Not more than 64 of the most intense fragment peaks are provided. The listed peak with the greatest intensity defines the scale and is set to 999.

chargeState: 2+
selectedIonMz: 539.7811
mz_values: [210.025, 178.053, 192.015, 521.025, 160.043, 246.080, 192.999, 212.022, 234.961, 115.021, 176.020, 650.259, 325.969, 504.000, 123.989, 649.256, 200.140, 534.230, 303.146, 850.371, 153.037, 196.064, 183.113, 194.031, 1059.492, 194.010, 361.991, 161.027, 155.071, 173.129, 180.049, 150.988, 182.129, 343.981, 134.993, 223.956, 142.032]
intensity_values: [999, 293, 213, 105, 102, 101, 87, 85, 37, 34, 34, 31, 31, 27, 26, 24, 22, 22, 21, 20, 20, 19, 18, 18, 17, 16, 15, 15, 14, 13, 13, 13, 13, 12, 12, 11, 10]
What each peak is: no assignments
First choice: TSSLLLEC(cam)R
P(correct): 0.60
Observed mass: 1077.548 Da

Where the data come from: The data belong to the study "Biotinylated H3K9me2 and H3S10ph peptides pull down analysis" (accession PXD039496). Derived from Mus musculus. Sample details: strain: EGFP-SSC cell line; material: spermatogonial stem cell lysate; treatment: H3S10ph peptide bait; time: 48 h differentiation co-culture; extract: biotin-streptavidin peptide pull-down, on-bead digest. The sample was digested using trypsin. What were the spectra measured on? Orbitrap Fusion Lumos. These are deconvoluted peaks, so an ion of higher charge, the precursor included, can appear at its 1+ m/z.